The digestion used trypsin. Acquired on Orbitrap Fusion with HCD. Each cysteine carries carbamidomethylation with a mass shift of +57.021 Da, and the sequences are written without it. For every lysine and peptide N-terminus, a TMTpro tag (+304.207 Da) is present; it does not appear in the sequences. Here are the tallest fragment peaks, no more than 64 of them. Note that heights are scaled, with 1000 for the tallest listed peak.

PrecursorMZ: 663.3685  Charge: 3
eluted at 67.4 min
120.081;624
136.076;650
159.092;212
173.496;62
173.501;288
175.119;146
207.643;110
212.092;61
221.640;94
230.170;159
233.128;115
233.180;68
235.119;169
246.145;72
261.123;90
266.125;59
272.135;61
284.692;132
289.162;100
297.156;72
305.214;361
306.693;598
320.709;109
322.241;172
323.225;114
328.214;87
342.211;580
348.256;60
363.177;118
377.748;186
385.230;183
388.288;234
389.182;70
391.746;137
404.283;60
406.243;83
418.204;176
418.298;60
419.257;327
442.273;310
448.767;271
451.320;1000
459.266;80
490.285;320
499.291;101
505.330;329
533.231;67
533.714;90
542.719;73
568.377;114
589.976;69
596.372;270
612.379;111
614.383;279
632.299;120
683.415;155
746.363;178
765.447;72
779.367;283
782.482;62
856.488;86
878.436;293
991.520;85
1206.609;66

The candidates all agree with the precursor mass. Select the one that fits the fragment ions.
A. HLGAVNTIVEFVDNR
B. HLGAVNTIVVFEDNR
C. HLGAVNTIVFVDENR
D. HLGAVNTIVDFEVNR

Chosen: C (HLGAVNTIVFVDENR).

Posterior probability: 0.99
Matched peaks:
imm. F	120.081
b3(2+)	306.693
b4(2+)	342.211
tag ion	305.214
b7-18(2+)	490.285
b1	442.273
y7	878.436
y6	779.367
b6(2+)	448.767
y3	418.204
b4	683.415
y1	175.119
b5(2+)	391.746
y5	632.299
b3	612.379
b7(2+)	499.291
y2	289.162
b1(2+)	221.640
y8	991.520
y4	533.231
y10	1206.609
b5	782.482
y2-17	272.135